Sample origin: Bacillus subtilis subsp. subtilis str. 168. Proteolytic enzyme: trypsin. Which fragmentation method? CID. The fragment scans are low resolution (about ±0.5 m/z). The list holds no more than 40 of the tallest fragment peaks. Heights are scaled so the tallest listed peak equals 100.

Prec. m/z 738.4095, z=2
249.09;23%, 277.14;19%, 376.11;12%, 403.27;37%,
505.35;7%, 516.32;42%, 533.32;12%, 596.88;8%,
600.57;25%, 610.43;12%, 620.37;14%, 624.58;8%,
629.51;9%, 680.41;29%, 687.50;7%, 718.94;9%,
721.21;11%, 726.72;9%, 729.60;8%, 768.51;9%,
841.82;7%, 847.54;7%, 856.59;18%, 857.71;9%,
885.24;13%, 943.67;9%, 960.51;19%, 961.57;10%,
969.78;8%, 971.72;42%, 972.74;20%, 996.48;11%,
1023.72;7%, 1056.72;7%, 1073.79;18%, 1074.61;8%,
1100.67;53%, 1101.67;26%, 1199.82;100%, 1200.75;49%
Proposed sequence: YIVEDINLILDR, 99%
Mods: none
Theoretical neutral mass: 1474.8031 Da
Error: +0.9 ppm
Intensity explained: 79%
Bonds covered: 7 of 11
Protein's organism: Bacillus subtilis
Observed mass: 1474.804 Da
Stretches of unproven order: Y1-I2, I6-N7, L10-R12
Assignments:
  1199.82 y10+
  1100.67 y9+
  1200.75 y10+ M+1
  971.72 y8+
  516.32 y4+
  403.27 y3+
  1101.67 y9+ M+1
  600.57 y10++
  249.09 a2+
  972.74 y8+ M+1
  960.51 b8+
  277.14 b2+
  1073.79 b9+
  856.59 y7+
  620.37 b5+
  376.11 b3+
  961.57 b8+ M+1
  629.51 y5+
  943.67 b8-NH3+
  857.71 y7+ M+1
  729.60 precursor-H2O++
  1074.61 b9+ M+1
  1056.72 b9-NH3+
  505.35 b4+
  847.54 b7+